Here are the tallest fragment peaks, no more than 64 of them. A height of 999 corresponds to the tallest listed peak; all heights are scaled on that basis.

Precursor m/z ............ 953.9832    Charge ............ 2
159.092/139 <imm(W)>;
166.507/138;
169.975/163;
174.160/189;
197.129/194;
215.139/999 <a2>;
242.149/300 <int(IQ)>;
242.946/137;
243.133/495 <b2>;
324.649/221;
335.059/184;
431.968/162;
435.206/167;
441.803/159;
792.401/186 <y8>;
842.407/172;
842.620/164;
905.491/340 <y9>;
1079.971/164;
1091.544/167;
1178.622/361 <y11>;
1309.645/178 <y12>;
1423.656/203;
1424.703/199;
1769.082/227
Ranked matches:
1. EIIQNMSWIESISGATK (0.90)
Mods: none
Molecular formula: C83H135N21O28S
Precursor error: +0.6 ppm
Share of listed intensity explained: 50%
Backbone bonds with an ion: 5 of 16
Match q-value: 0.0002
From protein: THO complex subunit 2 (thoc-2, Q18033)
Location: 662-678
Species: Caenorhabditis elegans

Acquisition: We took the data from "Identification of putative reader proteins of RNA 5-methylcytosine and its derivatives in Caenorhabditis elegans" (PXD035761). The sample was taken from Caenorhabditis elegans. Whole-worm lysate pulldown with biotinylated modified RNA baits; TCEP reduction, iodoacetamide alkylation, Lys-C/trypsin digestion, C18 desalting; nano RP-LC (50 cm EASY-Spray C18, 4 h gradient) on Q Exactive, DDA top-15 HCD; MaxQuant, iBAQ. Digest: trypsin. Spectra were acquired on Q Exactive. Peaks come from MaxQuant's processed lists, in which most multiply charged fragments are given as 1+.